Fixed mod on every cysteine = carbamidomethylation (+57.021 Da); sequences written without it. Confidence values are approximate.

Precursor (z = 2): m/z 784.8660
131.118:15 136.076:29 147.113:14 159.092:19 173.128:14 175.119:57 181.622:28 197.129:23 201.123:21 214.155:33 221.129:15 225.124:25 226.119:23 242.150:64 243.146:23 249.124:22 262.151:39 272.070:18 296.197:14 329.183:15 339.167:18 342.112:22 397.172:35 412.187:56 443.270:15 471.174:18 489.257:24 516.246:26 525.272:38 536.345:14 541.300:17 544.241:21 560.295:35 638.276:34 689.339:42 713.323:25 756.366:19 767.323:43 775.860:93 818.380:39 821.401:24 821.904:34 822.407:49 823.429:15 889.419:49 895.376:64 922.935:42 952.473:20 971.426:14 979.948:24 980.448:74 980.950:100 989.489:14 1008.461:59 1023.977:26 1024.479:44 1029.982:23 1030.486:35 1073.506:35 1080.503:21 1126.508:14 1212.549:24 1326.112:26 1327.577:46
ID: QLDGFLQESSSDSR [very high, 99%]
Chemical formula: C64H101N19O27; Monoisotopic mass: 1567.7114 Da; Explained intensity: 33%; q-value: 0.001; Source protein: E3 ubiquitin-protein ligase RNF213 (Rnf213, A0A9J7H2D3); Residues: 2685-2698; Observed mass: 1567.717 Da
Peaks accounted for:
  175.119 y1
  262.151 y2
  638.276 y6
  767.323 y7
  895.376 y8
  1008.461 y9
  1212.549 y11
  1327.577 y12
  242.150 b2
  225.124 b2-NH3
  339.167 b3-H2O
  397.172 b4-NH3
  544.241 b5-NH3
  214.155 a2
  329.183 a3
  775.860 prec-H2O 2+

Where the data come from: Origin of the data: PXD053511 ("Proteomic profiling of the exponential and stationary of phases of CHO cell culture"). Sample species: Cricetulus griseus. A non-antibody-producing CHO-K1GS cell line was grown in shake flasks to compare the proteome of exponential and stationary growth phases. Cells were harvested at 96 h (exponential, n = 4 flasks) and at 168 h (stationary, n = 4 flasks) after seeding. Sample conditions: strain: CHO-K1GS (non-antibody producing); material: cell pellet; medium: CD FortiCHO with 4 mM L-glutamine; treatment: cycloheximide before harvest; dose: 100 µg/ml for 5 min; time: 96 h (exponential phase). Enzyme used for proteolysis: trypsin. MS instrument: Orbitrap Eclipse | fragmentation: HCD.